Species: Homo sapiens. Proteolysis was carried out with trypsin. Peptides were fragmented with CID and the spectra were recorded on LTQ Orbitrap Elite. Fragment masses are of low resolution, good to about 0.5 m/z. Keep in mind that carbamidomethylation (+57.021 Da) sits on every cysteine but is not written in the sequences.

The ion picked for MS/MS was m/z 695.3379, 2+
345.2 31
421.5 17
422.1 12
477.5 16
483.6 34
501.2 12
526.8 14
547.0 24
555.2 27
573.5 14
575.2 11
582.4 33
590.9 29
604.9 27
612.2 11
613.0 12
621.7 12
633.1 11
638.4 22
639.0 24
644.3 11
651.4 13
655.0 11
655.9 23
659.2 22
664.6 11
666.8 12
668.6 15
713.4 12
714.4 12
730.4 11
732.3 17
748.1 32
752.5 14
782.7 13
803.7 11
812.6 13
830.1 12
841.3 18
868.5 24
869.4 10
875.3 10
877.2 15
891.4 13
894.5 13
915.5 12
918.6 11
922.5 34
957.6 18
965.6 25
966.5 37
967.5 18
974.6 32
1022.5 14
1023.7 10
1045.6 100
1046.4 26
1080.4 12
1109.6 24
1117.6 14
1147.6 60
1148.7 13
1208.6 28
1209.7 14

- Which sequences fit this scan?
  NKPGVYTDVAYY (99%)

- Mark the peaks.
  y2 345.2; y11^2 638.4; y7 894.5; b9 974.6; b10 1045.6; b10 13C 1046.4; y10 1147.6; y10 13C 1148.7; b11 1208.6; b11 13C 1209.7

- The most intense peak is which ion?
  The ion observed at m/z 1045.6 is b10. It represents the first 10 residues (NKPGVYTDVA), charge 1+.

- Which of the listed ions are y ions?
  y2, y7, y10 and y11.